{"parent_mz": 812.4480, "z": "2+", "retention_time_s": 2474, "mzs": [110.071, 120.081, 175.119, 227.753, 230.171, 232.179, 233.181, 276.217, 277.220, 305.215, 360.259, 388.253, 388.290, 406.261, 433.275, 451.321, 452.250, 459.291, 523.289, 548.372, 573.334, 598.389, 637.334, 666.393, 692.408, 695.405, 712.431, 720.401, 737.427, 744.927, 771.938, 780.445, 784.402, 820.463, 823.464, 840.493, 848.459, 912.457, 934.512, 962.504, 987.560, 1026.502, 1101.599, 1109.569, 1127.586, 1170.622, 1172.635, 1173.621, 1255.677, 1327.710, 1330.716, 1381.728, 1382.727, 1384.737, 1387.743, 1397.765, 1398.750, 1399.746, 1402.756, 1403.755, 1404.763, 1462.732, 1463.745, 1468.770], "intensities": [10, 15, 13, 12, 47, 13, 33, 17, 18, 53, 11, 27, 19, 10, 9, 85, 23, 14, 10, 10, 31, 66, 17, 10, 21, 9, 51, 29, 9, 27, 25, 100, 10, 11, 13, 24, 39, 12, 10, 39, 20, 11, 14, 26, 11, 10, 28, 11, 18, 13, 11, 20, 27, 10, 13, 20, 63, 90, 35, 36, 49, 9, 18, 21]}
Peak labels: 451.321 y1 +K(tmtpro) | 598.389 y2 +F | 712.431 y3 +N | 840.493 y4 +Q | 987.560 y5 +F | 1101.599 y6 +N | 1172.635 y7 +A | 452.250 b1 +(tmtpro)-M(ox) | 523.289 b2 +A | 637.334 b3 +N | 784.402 b4 +F | 912.457 b5 +Q | 1026.502 b6 +N | 695.405 y3-NH3 | 823.464 y4-NH3 | 459.291 b2-CH4SO | 573.334 b3-CH4SO | 720.401 b4-CH4SO | 848.459 b5-CH4SO | 962.504 b6-CH4SO | 1109.569 b7-CH4SO | 780.445 precursor-CH4SO++ | 120.081 imm(F) | 305.215 whole tag
Possible peptides:
- (tmtpro)-M(ox)ANFQNFK(tmtpro) | 0.99
PTMs: a TMTpro tag on the N-terminus, oxidation on M1 and a TMTpro tag on K8; Molecular formula: C61[13C]14H116N14[15N]4O19S; Calculated mass: 1622.8736 Da; Precursor mass error: +4.8 ppm; Share of listed intensity explained: 47%; From protein: Hypoxia-inducible factor 1-alpha inhibitor (HIF1AN, Q9NWT6); Protein positions: 108-115; Stretches of unproven order: none

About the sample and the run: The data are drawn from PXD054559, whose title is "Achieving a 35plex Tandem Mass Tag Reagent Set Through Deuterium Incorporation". The biological material was derived from Homo sapiens. Sample details: material: cells. The protease here was trypsin. Method used for fragmentation: HCD.